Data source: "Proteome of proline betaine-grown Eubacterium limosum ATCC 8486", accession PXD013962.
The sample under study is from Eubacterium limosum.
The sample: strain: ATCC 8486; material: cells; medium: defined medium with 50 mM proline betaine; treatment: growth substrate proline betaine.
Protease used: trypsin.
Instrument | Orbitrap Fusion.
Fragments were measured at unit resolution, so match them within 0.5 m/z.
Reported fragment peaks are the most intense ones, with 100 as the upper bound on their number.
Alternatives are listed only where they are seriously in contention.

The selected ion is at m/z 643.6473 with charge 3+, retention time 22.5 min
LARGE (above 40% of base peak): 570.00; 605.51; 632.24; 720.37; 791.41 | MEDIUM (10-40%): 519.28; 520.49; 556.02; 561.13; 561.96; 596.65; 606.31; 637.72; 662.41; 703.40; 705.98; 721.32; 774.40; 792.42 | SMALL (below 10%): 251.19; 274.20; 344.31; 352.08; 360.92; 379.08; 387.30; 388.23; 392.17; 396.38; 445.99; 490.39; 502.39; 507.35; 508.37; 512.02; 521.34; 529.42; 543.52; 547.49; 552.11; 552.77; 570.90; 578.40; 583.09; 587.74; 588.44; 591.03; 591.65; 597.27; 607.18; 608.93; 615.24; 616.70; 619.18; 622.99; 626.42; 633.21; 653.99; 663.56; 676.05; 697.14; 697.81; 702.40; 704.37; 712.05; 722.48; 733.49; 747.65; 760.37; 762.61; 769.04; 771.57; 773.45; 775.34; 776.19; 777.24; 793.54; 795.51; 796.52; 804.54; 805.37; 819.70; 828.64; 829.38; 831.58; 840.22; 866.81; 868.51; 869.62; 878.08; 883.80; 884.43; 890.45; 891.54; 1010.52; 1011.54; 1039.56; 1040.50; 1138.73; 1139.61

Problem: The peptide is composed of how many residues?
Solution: Peptide length = 17 residues.

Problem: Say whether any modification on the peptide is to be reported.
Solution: No modifications to list.

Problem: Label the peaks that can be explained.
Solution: 274.20: y2 +VR, 388.23: y3 +N, 519.28: y4 +M, 606.31: y5 +S, 720.37: y6 +N, 791.41: y7 +A, 890.45: y8 +V, 251.19: b2 +YS, 379.08: b3 +Q, 507.35: b4 +K, 868.51: b7 +PTY, 1039.56: b9 +GN, 520.49: b9++, 570.00: b10++ +V, 605.51: b11++ +A, 662.41: b12++ +N, 705.98: b13++ +S, 878.08: b16++ +MNV, 702.40: y6-H2O, 774.40: y7-NH3, 561.13: b10-H2O++ or b10-NH3++, 596.65: b11-H2O++ or b11-NH3++, 637.72: parent-H2O+++, 508.37: b4 M+1, 607.18: y5 M+1, 721.32: y6 M+1, 775.34: y7-NH3 M+1, 792.42: y7 M+1, 1040.50: b9 M+1

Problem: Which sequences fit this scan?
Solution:
- YSQKPTYGNVANSMNVR (99%)

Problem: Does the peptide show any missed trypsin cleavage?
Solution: Zero missed sites.

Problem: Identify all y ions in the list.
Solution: y2, y3, y4, y5, y6, y7 and y8.

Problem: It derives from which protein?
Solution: Proline betaine:corrinoid methyltransferase (mtpB, P0DX09), residues 161 to 177.

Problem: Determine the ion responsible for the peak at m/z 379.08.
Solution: The annotation at m/z 379.08 is b3, which stands for the first 3 residues (YSQ), charge 1+.